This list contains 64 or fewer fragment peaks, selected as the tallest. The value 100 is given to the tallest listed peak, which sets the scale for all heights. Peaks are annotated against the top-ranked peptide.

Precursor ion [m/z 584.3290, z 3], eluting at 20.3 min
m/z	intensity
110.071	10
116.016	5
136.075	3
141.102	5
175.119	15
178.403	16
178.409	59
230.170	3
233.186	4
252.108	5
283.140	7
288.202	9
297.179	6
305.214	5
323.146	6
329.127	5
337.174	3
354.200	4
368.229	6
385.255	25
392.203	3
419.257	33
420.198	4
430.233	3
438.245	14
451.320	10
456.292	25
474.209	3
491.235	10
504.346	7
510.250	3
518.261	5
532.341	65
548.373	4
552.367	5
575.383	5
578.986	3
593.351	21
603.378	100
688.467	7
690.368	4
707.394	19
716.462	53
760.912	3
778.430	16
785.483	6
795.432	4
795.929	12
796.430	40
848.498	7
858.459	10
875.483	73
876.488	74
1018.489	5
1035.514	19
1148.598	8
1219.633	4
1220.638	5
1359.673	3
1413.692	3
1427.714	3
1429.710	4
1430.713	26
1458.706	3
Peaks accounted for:
175.119	y1
288.202	y2
385.255	y3
456.292	y4
593.351	y5
297.179	y5++
707.394	y6
354.200	y6++
778.430	y7
875.483	y8
438.245	y8++
1035.514	y9
518.261	y9++
1148.598	y10
1219.633	y11
419.257	b1
532.341	b2
603.378	b3
716.462	b4
876.488	b5
368.229	y3-NH3
690.368	y6-NH3
858.459	y8-NH3
1018.489	y9-NH3
504.346	a2
575.383	a3
688.467	a4
848.498	a5
252.108	internal-NH
283.140	internal-PAN
323.146	internal-ANH
329.127	internal-C[+57.0215]PA
420.198	internal-PANH
491.235	internal-PANHA
110.071	Imm-H
305.214	whole tag
1220.638	y11 isotope
Leading candidate: [+304.2071]-NLALC[+57.0215]PANHAPLR (almost certain, 99%)
PTMs: a TMTpro tag on the N-terminus and carbamidomethylation on C5; Theoretical neutral mass: 1749.9633 Da; Precursor mass error: +1.1 ppm; Matched intensity: 74%; Cleavages seen: 12 of 12; Source protein: Catenin beta-1 (CTNNB1, P35222); Species: Homo sapiens; Observed mass: 1749.965 Da; Stretches of unproven order: none

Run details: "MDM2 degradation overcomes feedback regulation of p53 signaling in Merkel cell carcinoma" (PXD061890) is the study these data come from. Organism of origin: Homo sapiens. The digesting enzyme was trypsin. How were the spectra acquired? On Orbitrap Fusion Lumos, using HCD.